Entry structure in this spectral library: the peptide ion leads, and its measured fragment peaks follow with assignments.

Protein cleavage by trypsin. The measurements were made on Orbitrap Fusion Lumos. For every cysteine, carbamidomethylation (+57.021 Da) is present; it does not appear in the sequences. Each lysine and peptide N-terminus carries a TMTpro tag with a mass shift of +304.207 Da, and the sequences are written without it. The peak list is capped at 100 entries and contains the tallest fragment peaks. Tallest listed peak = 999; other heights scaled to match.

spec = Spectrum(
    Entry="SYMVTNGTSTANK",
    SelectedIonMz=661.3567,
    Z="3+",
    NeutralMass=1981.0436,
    mz=np.array([216.0975,226.8150,226.8309,230.1131,230.1697,273.1196,283.1285,301.1383,305.2141,324.2243,329.1451,343.6778,384.1769,388.2877,392.2465,393.2112,405.2771,420.2383,433.2727,437.7109,443.7386,451.3199,528.3168,529.2682,532.3421,548.3361,555.3104,564.4018,565.3629,633.3887,636.4007,647.4399,679.4290,686.3502,699.3928,737.4480,745.3553,757.4258,764.4301,778.9244,785.4176,793.4703,824.4780,842.4540,868.4557,885.1256,886.4678,1000.5093,1057.5287,1701.1342]),
    RelativeIntensity=np.array([104,320,193,64,139,51,150,80,240,67,94,67,109,195,141,75,80,60,404,41,96,999,82,204,412,217,345,200,636,337,310,193,128,867,128,141,66,71,67,59,682,208,136,50,126,50,215,85,74,50]),
    ann=["int. TN","","","","","int. TNG","","","cleaved tag","","","","","","b1","","","","","","","y1","","","","y2-NH3","b2","","y2","","y3","","","b3","","y4","","a4","","","b4","","y5","","b5-H2O","","b5","b6","b7",""]
)
Confidence: confident, 99%

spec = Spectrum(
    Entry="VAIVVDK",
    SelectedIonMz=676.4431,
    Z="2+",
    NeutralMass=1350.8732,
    mz=np.array([110.0711,226.8116,226.8277,230.1695,233.1282,233.1788,261.1228,272.7104,284.1968,286.7078,299.7025,305.2134,312.1657,313.7008,329.1921,363.2353,376.2531,376.2878,388.2873,397.7462,404.2824,406.7517,440.2601,451.3193,475.3192,489.3353,493.2768,522.3575,529.3658,560.4085,566.3461,572.4080,588.4028,597.3185,598.4026,624.3177,665.4142,667.3795,687.4713,697.3829,710.3616,711.3621,727.3887,728.3873,739.3839,764.4821,786.5394,788.4642,791.4783,830.4741,831.4664,854.4124,859.4309,861.4772,864.5009,876.4482,877.5631,901.5664,919.5787,948.4802,948.6028,958.5687,968.4512,995.5298,1047.4966,1047.6761,1081.5392,1190.5638,1190.7458,1191.7416,1194.5721,1194.7504,1196.7600,1218.5563,1232.1616]),
    RelativeIntensity=np.array([192,171,402,294,93,190,74,42,41,71,65,419,105,185,115,78,150,408,160,132,966,81,68,999,817,357,99,47,37,130,489,258,924,35,40,168,610,687,891,171,67,140,104,131,83,549,450,51,54,52,29,50,54,49,41,58,273,501,57,32,623,30,74,47,33,92,54,947,766,798,510,658,362,44,28]),
    ann=["","","","","","","","","int. AIV","","","cleaved tag","","","","","","a1","","","b1","","","y1","b2","","","","","a3","y2","","b3","","","","y3","","b4","","","","","","","y4","b5","","","","","","","","","","y5","b6","","","y6","","","","","","","","","","","","","",""]
)
Confidence: confident, 99%

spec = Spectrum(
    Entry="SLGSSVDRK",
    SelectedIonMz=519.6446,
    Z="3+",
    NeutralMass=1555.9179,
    mz=np.array([222.4369,226.8217,230.1697,233.1796,281.0518,281.6794,297.6593,299.0612,300.0593,304.2138,350.7020,356.0685,359.7073,364.2514,388.2887,392.2455,416.0347,429.2583,446.2855,447.2819,450.2911,451.3204,452.3021,453.3019,477.1558,477.3336,505.3290,513.6423,553.8085,562.3518,562.8140,590.3914,649.3835,662.8790,664.3849,689.3942,689.8851,692.8950,697.8969,698.3983,700.4000,701.4062,705.4200,712.8943,715.9067,718.4049,736.4155,835.4850,892.4563,949.4925,950.5118,952.4901,963.4845,967.4965,969.5049,970.5016,1035.5773,1052.6034,1097.6141,1146.6045,1163.6227,1165.6855,1172.6388,1173.6428,1217.6306,1234.6501,1236.6421,1242.6659,1246.6895,1248.6851,1262.6500]),
    RelativeIntensity=np.array([13,294,57,30,13,16,15,46,17,196,15,15,18,15,69,78,16,23,70,48,28,116,40,44,20,21,31,62,59,52,363,31,61,85,80,52,126,119,71,999,464,665,96,50,68,44,85,18,16,18,89,22,76,37,62,63,18,56,18,19,45,27,31,34,90,457,296,249,375,230,118]),
    ann=["","","","","","","","","","y2++","","","","a1","","b1","","","","","","y1","","","","a2","b2","parent-H2O+++","b8++","b3","","y2-NH3","b4","","","","","","","","","","y3-NH3","","","b5-H2O","b5","b6","","","b7","","","","","","y7-NH3","y7","","","","y8","","","","","","","","",""]
)
Confidence: confident, 99%